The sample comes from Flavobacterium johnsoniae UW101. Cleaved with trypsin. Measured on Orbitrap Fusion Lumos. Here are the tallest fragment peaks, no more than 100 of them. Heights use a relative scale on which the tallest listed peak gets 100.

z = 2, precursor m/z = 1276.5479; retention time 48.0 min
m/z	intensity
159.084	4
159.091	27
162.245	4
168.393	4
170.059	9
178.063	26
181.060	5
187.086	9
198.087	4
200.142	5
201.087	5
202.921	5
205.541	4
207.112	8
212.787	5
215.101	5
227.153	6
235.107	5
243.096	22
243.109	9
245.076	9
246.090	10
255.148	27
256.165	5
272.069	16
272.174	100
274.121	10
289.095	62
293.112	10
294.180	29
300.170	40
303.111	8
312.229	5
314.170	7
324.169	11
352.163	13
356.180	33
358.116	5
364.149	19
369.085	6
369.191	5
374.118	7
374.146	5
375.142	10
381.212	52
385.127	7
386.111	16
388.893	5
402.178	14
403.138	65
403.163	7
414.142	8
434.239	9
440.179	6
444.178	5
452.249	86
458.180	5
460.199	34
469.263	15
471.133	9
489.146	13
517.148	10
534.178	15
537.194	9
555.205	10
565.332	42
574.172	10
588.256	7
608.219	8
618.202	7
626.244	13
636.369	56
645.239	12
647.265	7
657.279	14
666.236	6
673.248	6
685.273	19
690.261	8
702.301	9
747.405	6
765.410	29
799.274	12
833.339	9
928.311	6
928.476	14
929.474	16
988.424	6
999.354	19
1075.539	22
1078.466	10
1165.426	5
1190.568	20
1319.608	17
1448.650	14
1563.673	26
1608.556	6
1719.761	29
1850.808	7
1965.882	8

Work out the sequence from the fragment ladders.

With m/z 1276.5479 and charge 2+, the precursor has a neutral mass of 2551.081 Da.

Take water plus a proton (19.018) as the start and read the y series from the C-terminus:
y2 294.180: +275.162 = a gap consistent with F + K
y3 381.212: +87.032 = S
y4 452.249: +71.037 = A
y5 565.332: +113.083 = L/I
y6 636.369: +71.037 = A
y7 765.410: +129.041 = E
y8 928.476: +163.066 = Y
y9 1075.539: +147.063 = F
y10 1190.568: +115.029 = D
y11 1319.608: +129.040 = E
y12 1448.650: +129.042 = E
y13 1563.673: +115.023 = D
y(n) 1719.761: +156.088 = a gap consistent with R, or G + V
y(n) 1850.808: +131.047 = M
Step from the final y ion to the whole peptide (MH+): 701.28 = a gap of unknown composition

Start at 1.007 (a proton) and follow the b series from the N-terminus:
b2 300.170: +299.163 = a gap consistent with L/I + W
b3 460.199: +160.029 = C(+57.02)
b4 588.256: +128.057 = Q
b5 702.301: +114.045 = N
b6 833.339: +131.038 = M

Together the steps give (299.163 Da)C(+57.02)QNM(156.088 Da)DEEDFYEALAS(275.162 Da), with each open stretch written as its mass. L is written for L/I.

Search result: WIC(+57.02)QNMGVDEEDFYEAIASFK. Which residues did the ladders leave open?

299.163 = WI (calculated 299.163)
156.088 = GV (calculated 156.090)
275.162 = FK (calculated 275.163)
Total: 2551.104 Da calculated, 2551.081 Da from the precursor.

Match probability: 0.99
Assignments: immonium W = 159.091, int(EA) = 201.087, int(SF-CO) = 207.112, int(VD) = 215.101, int(SF) = 235.107, int(QN) = 243.109, int(DE) = 245.076, int(NM) = 246.090, int(AIA) = 256.165, a2 = 272.174, int(IC(+57.02)) = 274.121, int(C(+57.02)Q) = 289.095, int(YE) = 293.112, y2 = 294.180, b2 = 300.170, int(NMG) = 303.111, int(EAI) = 314.170, int(YEA) = 364.149, int(DEE) = 374.118, int(QNM) = 374.146, y3 = 381.212, int(IC(+57.02)Q) = 402.178, int(C(+57.02)QN) = 403.138, int(MGVD) = 403.163, y4-H2O = 434.239, int(FYE) = 440.179, y4 = 452.249, b3 = 460.199, int(DEED) = 489.146, int(C(+57.02)QNM) = 534.178, int(EDFY) = 555.205, y5 = 565.332, b4 = 588.256, y6 = 636.369, b5-NH3 = 685.273, b5 = 702.301, y7-H2O = 747.405, y7 = 765.410, b6 = 833.339, y8 = 928.476, y9 = 1075.539, y10 = 1190.568, y11 = 1319.608, y12 = 1448.650, y13 = 1563.673, y15 = 1719.761, y16 = 1850.808